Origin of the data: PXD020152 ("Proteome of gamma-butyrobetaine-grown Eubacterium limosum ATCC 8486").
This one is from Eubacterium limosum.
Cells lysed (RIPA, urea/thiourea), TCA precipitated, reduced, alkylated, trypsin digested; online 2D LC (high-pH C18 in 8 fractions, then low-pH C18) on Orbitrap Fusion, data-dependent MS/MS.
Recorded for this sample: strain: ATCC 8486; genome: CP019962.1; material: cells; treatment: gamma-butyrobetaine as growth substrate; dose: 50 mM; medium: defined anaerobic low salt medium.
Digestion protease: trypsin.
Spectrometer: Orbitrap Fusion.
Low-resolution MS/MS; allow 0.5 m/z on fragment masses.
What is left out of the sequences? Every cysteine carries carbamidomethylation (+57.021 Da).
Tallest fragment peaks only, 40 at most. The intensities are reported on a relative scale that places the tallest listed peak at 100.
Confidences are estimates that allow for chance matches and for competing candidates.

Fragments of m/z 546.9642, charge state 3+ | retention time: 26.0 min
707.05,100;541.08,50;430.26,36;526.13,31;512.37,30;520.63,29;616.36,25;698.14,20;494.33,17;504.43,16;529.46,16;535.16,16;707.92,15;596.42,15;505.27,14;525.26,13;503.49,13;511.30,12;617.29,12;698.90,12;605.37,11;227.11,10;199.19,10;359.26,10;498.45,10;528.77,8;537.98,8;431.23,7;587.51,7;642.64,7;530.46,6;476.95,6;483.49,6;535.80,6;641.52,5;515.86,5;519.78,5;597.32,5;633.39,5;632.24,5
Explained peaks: y3 = 359.26 | y4 = 430.26 | y5 = 529.46 | y6 = 616.36 | y14²⁺ = 707.05 | b2 = 227.11 | b9²⁺ = 476.95 | b10²⁺ = 512.37 | b12²⁺ = 605.37 | y5-H2O = 511.30 | b12-H2O²⁺ = 596.42 | a2 = 199.19 | precursor-H2O³⁺ = 541.08 | y4 iso1 = 431.23 | y5 iso1 = 530.46 | y6 iso1 = 617.29
Top candidate: LISCHLGNGASVAAIR
Certainty: 90%
PTMs: only the fixed ones
Formula: C69H119N23O21S
Calculated mass: 1637.8672 Da
Mass error: +2.2 ppm
Cleavages seen: 6 of 15
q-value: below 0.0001
From protein: Acetate kinase (ackA, A0AAC9QVB0)
Order taken from the database: S3-G9, A14-R16